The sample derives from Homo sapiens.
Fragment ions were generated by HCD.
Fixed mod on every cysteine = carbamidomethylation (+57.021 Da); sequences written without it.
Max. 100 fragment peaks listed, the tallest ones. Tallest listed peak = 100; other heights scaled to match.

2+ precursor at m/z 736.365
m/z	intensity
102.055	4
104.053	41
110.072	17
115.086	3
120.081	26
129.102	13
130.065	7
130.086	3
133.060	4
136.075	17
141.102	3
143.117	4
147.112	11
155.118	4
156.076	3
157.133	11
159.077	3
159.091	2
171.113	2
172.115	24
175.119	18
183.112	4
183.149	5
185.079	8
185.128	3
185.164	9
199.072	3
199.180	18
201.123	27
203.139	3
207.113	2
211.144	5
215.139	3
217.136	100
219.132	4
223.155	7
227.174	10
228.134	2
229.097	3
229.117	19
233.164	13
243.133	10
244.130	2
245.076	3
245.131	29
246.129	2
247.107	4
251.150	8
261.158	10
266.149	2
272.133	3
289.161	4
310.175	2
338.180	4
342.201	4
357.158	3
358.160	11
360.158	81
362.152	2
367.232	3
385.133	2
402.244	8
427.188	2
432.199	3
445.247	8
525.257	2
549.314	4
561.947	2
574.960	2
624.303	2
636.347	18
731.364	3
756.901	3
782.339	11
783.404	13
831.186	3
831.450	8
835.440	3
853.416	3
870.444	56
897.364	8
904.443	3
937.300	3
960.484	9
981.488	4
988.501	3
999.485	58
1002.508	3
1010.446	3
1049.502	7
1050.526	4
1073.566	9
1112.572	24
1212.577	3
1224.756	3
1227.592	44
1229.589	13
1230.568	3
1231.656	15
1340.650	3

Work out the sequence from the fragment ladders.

The precursor m/z of 736.365 at charge 2+ translates to a neutral mass of 1470.715 Da.

y ions, from the C-terminus, starting at water plus a proton (19.018):
y1 175.119: +156.101 = R
y2 289.161: +114.042 = N
y3 402.244: +113.083 = L/I
y4 549.314: +147.070 = F
y5 636.347: +87.033 = S
y6 783.404: +147.057 = F
y7 870.444: +87.040 = S
y8 999.485: +129.041 = E
y9 1112.572: +113.087 = L/I
y10 1227.592: +115.020 = D
End of the y ladder to MH+: 244.13 = a gap consistent with F + P, or L/I + M

We read the b series from the N-terminus, starting from a proton (1.007):
b2 245.131: +244.124 = a gap consistent with F + P, or L/I + M
b3 360.158: +115.027 = D

What the steps support is {244.124}DLESFSFLNR; they leave the rest open. L = Leu or Ile.

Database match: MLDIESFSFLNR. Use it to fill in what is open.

ML weighs 244.125, for the gap of 244.124.
Whole peptide: calculated 1470.718 Da, measured 1470.715.

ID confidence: 99%
Peak identities: a(2)+ (217.136) | b(3)+ (360.158) | y(8)+ (999.485) | y(7)+ (870.444) | y(10)+ (1227.592) | M immonium (104.053) | b(2)+ (245.131) | int(LD-CO) (201.123) | F immonium (120.081) | y(9)+ (1112.572) | int(LD) (229.117) | y(5)+ (636.347) | y(1)+ (175.119) | int(FL-CO) (233.164) | y(6)+ (783.404) | int(DIE) (358.160) | int(IE) (243.133) | int(FL) (261.158) | y(3)+ (402.244) | E immonium (102.055) | y(4)+ (549.314) | int(LDI) (342.201) | y(2)+ (289.161) | int(IE-CO) (215.139) | y(7)-NH3+ (853.416) | y(2)-NH3+ (272.133) | int(LN) (228.134)